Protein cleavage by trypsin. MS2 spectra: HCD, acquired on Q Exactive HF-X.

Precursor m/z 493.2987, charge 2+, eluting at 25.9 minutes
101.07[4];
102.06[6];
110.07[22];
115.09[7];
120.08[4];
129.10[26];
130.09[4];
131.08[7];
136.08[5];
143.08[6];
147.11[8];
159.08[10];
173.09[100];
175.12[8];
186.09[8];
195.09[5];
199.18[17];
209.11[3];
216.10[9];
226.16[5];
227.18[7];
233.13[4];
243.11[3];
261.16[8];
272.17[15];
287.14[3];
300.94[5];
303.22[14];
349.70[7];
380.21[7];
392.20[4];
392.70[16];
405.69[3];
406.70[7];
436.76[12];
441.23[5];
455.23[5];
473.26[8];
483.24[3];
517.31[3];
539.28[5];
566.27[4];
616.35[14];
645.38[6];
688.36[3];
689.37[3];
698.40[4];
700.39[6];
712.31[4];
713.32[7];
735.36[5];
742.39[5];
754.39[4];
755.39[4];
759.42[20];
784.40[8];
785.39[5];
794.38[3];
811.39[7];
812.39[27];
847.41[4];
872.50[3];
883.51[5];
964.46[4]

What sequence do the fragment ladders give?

A precursor at m/z 493.2987 with charge 2+ means a neutral mass of 984.583 Da.

y ions in order from the C-terminus, measured from water plus a proton (19.018):
y1 175.12: +156.10 = R
y2 303.22: +128.10 = K
y4 517.31: +214.09 = a gap, perhaps D + V
y5 645.38: +128.07 = Q
y6 759.42: +114.04 = N
y7 872.50: +113.08 = L/I
Subtracting the last y ion from MH+: 113.09 = L/I

The steps fix LLNQ[214.09 Da]KR, where a mass stands for residues that they leave open. L = Leu or Ile.

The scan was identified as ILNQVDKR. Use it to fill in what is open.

- VD: calculated 214.095, observed 214.09
Total: 984.572 Da calculated, 984.583 Da from the precursor.

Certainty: 99%
Assignments:
759.42,y6
199.18,a2
303.22,y2
436.76,y7^2+
175.12,y1
227.18,b2
380.21,y6^2+
645.38,y5
742.39,y6-17
101.07,imm Q
517.31,y4
872.50,y7